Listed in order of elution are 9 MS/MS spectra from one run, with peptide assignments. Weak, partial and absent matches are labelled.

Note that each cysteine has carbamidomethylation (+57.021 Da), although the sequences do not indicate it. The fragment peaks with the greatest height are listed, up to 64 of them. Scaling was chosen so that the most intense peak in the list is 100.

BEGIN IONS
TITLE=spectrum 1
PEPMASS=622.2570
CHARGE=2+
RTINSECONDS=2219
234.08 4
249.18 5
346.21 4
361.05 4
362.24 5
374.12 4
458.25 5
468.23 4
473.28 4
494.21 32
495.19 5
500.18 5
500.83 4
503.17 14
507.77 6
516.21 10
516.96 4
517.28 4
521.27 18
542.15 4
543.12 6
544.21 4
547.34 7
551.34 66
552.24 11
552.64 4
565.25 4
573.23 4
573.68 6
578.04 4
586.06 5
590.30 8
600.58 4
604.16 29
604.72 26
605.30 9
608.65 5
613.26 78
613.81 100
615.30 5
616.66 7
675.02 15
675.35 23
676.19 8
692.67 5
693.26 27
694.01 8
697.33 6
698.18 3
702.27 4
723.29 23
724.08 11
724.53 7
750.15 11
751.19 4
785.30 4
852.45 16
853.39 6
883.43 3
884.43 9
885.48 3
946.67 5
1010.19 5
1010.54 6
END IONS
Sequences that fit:
1) [+27.9949]-M[+15.9949]DTETAGPYSK | 0.90
Fragment annotation: [(234.08, "y2"), (374.12, "b3-H2O"), (494.21, "y4"), (495.19, "y4 isotope"), (503.17, "b4-H2O"), (521.27, "b4"), (551.34, "y5"), (552.24, "y5 isotope"), (604.16, "b5-H2O"), (613.26, "prec-H2O²⁺"), (675.35, "b6-H2O"), (676.19, "b6-H2O isotope"), (693.26, "b6"), (723.29, "y7"), (750.15, "b7"), (751.19, "b7 isotope"), (852.45, "y8"), (853.39, "y8 isotope"), (1010.54, "b9")]

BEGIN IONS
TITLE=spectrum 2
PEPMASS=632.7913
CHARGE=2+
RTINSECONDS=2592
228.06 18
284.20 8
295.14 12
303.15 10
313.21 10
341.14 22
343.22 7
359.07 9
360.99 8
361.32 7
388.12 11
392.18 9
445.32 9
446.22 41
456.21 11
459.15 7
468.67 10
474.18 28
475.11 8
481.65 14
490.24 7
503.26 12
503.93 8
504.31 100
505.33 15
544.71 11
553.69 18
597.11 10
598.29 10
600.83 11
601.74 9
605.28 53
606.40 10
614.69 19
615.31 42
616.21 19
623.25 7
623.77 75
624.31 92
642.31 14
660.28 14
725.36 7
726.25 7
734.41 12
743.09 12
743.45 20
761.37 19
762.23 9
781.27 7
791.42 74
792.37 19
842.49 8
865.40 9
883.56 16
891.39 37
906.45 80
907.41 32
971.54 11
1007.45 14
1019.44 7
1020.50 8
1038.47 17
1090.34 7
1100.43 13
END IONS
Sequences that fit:
1) GTSIDGETPMTR | 0.99
Fragment annotation: [(228.06, "b3-H2O"), (341.14, "b4-H2O"), (446.22, "a5"), (456.21, "b5-H2O"), (474.18, "b5"), (475.11, "b5 isotope"), (503.26, "a6"), (504.31, "y4"), (505.33, "y4 isotope"), (605.28, "y5"), (606.40, "y5 isotope"), (623.77, "prec-H2O²⁺"), (642.31, "b7-H2O"), (660.28, "b7"), (734.41, "y6"), (743.45, "b8-H2O"), (761.37, "b8"), (762.23, "b8 isotope"), (791.42, "y7"), (792.37, "y7 isotope"), (906.45, "y8"), (907.41, "y8 isotope"), (971.54, "b10-H2O"), (1019.44, "y9")]

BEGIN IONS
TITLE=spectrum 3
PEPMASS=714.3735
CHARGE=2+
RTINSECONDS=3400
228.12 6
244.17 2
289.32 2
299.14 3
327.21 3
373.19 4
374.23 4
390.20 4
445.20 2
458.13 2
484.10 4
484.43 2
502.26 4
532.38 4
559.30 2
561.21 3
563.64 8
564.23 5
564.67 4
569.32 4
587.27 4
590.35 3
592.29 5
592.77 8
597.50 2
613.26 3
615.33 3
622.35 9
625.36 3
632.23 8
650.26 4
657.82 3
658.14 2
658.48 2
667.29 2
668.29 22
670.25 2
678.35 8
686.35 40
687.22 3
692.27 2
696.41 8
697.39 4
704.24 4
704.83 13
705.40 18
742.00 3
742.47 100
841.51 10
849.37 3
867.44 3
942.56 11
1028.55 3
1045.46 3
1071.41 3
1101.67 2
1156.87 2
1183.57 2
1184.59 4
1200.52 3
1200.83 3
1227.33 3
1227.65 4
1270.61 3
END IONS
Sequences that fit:
1) LAN[+0.9840]GETVPLSAAQR | 0.95
Fragment annotation: [(374.23, "y3"), (445.20, "y4"), (532.38, "y5"), (559.30, "a6"), (569.32, "b6-H2O"), (587.27, "b6"), (622.35, "y12²⁺"), (657.82, "y13²⁺"), (668.29, "b7-H2O"), (686.35, "b7"), (687.22, "b7 isotope"), (705.40, "prec-H2O²⁺"), (742.47, "y7"), (841.51, "y8"), (942.56, "y9")]

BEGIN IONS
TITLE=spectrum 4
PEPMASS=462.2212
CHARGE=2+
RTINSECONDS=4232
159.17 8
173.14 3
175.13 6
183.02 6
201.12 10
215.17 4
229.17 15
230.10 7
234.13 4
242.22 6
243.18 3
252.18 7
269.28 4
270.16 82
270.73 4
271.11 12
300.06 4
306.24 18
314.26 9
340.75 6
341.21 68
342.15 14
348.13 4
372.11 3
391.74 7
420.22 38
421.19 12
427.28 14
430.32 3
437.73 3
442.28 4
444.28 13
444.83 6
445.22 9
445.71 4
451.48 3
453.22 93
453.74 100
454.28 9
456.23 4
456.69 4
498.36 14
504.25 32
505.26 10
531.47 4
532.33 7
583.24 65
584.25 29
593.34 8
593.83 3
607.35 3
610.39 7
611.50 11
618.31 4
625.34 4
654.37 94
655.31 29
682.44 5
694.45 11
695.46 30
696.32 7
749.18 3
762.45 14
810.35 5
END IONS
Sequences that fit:
1) [+27.9949]-IQAYNMR | 0.90
Fragment annotation: [(175.13, "y1"), (242.22, "a2"), (252.18, "b2-H2O"), (270.16, "b2"), (306.24, "y2"), (341.21, "b3"), (391.74, "y6²⁺"), (420.22, "y3"), (421.19, "y3 isotope"), (453.22, "prec-H2O²⁺"), (504.25, "b4"), (505.26, "b4 isotope"), (583.24, "y4"), (584.25, "y4 isotope"), (618.31, "b5"), (654.37, "y5"), (655.31, "y5 isotope")]

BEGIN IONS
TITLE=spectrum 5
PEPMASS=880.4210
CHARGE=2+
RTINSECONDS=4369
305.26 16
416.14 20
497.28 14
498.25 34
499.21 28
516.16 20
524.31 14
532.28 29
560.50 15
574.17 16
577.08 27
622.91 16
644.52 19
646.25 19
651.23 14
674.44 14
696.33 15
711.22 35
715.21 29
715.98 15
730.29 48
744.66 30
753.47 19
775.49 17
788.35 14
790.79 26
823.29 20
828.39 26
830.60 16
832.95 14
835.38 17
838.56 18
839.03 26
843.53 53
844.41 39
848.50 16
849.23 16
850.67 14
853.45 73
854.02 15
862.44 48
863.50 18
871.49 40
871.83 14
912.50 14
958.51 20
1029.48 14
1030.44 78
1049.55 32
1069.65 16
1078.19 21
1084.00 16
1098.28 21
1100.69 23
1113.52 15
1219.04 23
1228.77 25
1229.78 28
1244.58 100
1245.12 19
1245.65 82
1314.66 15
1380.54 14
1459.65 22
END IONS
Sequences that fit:
1) SCGQVQAADIGLMGGPAK | 0.80
2) other | 0.20
Fragment annotation: [(305.26, "b3"), (416.14, "b4-NH3"), (532.28, "b5"), (560.50, "y6"), (730.29, "y8"), (843.53, "y9"), (871.49, "prec-H2O²⁺"), (958.51, "y10"), (1029.48, "y11"), (1030.44, "b10"), (1069.65, "b11-H2O"), (1100.69, "y12"), (1228.77, "y13"), (1314.66, "b13-NH3")]

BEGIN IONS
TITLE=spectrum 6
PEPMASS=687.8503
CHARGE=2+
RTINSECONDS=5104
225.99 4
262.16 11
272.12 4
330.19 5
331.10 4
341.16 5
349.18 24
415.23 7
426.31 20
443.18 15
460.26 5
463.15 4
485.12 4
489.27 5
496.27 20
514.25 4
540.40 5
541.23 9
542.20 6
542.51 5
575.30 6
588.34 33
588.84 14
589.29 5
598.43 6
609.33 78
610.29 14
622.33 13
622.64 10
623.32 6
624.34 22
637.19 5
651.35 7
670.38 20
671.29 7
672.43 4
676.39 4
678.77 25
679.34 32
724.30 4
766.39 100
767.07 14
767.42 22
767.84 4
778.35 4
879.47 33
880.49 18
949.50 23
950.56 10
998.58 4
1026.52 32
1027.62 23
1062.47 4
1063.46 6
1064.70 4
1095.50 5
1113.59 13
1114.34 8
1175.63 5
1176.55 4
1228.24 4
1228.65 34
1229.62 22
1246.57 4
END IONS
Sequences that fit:
1) [+27.9949]-ALGRPQDLFSDK | 0.85
2) other | 0.15
Fragment annotation: [(262.16, "y2"), (349.18, "y3"), (426.31, "b4"), (496.27, "y4"), (609.33, "y5"), (610.29, "y5 isotope"), (651.35, "b6"), (679.34, "prec-H2O²⁺"), (724.30, "y6"), (766.39, "b7"), (879.47, "b8"), (880.49, "b8 isotope"), (949.50, "y8"), (950.56, "y8 isotope"), (998.58, "a9"), (1026.52, "b9"), (1027.62, "b9 isotope"), (1095.50, "b10-H2O"), (1113.59, "b10"), (1228.65, "b11"), (1229.62, "b11 isotope")]

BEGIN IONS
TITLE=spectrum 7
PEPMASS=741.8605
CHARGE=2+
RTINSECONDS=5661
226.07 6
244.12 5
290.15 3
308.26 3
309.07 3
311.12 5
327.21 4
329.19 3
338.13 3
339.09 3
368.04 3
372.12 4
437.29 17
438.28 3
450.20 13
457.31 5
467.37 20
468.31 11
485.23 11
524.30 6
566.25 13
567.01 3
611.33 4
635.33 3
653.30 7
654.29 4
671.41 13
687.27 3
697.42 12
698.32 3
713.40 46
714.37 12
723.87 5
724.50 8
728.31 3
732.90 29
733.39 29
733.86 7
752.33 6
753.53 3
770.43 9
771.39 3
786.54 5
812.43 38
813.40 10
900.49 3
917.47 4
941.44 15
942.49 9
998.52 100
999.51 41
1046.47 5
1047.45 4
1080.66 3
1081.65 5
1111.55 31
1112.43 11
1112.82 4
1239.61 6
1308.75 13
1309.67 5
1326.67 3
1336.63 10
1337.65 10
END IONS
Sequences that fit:
1) [+27.9949]-KSQLGEVFEFDR | 0.85
2) other | 0.15
Fragment annotation: [(226.07, "b2-H2O"), (244.12, "b2"), (290.15, "y2"), (372.12, "b3"), (437.29, "y3"), (438.28, "y3 isotope"), (457.31, "a4"), (467.37, "b4-H2O"), (485.23, "b4"), (524.30, "b5-H2O"), (566.25, "y4"), (653.30, "b6-H2O"), (671.41, "b6"), (713.40, "y5"), (714.37, "y5 isotope"), (732.90, "prec-H2O²⁺"), (752.33, "b7-H2O"), (770.43, "b7"), (771.39, "b7 isotope"), (812.43, "y6"), (813.40, "y6 isotope"), (900.49, "b8-NH3"), (917.47, "b8"), (941.44, "y7"), (942.49, "y7 isotope"), (998.52, "y8"), (999.51, "y8 isotope"), (1046.47, "b9"), (1111.55, "y9"), (1112.43, "y9 isotope"), (1239.61, "y10"), (1308.75, "b11 or y11-H2O"), (1326.67, "y11")]

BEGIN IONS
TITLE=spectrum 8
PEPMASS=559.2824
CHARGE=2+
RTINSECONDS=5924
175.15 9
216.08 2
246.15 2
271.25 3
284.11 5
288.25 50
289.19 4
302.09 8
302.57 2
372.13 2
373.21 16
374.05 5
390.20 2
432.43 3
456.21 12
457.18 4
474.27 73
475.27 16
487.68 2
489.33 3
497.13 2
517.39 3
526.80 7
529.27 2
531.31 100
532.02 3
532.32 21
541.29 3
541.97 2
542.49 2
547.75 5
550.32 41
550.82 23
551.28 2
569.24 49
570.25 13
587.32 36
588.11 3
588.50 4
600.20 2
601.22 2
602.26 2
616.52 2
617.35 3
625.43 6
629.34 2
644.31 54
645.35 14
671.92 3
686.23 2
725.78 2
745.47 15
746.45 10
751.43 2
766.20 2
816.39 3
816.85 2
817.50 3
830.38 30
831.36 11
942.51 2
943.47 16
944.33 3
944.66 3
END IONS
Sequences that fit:
1) [+27.9949]-GSEATIGWLR | 0.90
Fragment annotation: [(175.15, "y1"), (271.25, "y2-NH3"), (284.11, "b3-H2O"), (288.25, "y2"), (302.09, "b3"), (373.21, "b4"), (374.05, "b4 isotope"), (456.21, "b5-H2O"), (457.18, "b5-H2O isotope"), (474.27, "y3"), (475.27, "y3 isotope"), (531.31, "y4"), (550.32, "prec-H2O²⁺"), (569.24, "b6-H2O"), (570.25, "b6-H2O isotope"), (587.32, "b6"), (644.31, "y5 or b7"), (745.47, "y6"), (830.38, "b8"), (831.36, "b8 isotope"), (943.47, "b9"), (944.33, "b9 isotope")]

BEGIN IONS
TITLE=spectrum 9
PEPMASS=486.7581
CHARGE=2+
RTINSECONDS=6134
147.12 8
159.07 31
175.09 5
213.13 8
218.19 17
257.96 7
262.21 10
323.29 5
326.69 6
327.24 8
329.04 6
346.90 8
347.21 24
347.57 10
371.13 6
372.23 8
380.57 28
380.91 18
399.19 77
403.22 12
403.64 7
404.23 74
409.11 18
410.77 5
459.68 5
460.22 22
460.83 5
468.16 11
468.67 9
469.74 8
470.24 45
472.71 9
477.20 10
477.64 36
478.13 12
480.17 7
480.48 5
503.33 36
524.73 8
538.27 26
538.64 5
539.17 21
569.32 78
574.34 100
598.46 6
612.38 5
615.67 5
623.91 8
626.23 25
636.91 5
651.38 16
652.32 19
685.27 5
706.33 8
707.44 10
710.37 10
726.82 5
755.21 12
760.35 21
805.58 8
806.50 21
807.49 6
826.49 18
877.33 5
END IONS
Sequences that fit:
1) [+27.9949]-LAWAVGEAK | 0.90
Fragment annotation: [(147.12, "y1"), (159.07, "W immonium"), (213.13, "b2"), (218.19, "y2"), (347.21, "y3"), (371.13, "a3"), (380.91, "y7²⁺"), (399.19, "b3"), (404.23, "y4"), (470.24, "b4"), (477.64, "prec-H2O²⁺"), (503.33, "y5"), (569.32, "b5"), (574.34, "y6"), (626.23, "b6"), (760.35, "y7"), (826.49, "b8")]

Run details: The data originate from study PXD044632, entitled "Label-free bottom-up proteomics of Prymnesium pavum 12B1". Organism: Prymnesium parvum. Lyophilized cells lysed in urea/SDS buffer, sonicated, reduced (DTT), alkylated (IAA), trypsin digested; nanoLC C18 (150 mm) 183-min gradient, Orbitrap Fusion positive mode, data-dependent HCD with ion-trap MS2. Sample details: strain: 12B1; material: lyophilized cell pellet; extract: tryptic peptides (urea/SDS lysate). Protein digestion was performed with trypsin. Instrument and fragmentation method: Orbitrap Fusion, CID. The fragment scans are low resolution (about ±0.5 m/z).